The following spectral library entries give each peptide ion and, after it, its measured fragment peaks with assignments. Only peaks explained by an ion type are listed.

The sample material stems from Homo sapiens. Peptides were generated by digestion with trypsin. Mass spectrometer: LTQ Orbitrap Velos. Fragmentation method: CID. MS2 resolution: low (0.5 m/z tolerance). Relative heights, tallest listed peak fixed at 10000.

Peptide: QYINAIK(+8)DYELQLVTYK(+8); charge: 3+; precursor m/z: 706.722
[419.29] 5134 [y3]
[468.88] 3284 [b8-H2O^2]
[518.25] 4301 [y4]
[572.24] 8166 [y14^3 or b5-H2O]
[614.95] 2395 [b10-H2O^2]
[631.44] 9424 [y5]
[671.51] 3032 [b11-H2O^2]
[742.45] 2990 [y6-NH3]
[759.51] 5334 [y6]
[765.12] 3593 [y12^2]
[800.51] 2549 [y13^2]
[857.67] 6504 [y14^2]
[872.56] 6722 [y7]
[914.24] 10000 [y15^2]
[937.51] 2521 [b8-NH3]
[1001.67] 2261 [y8]
Est. probability: 0.99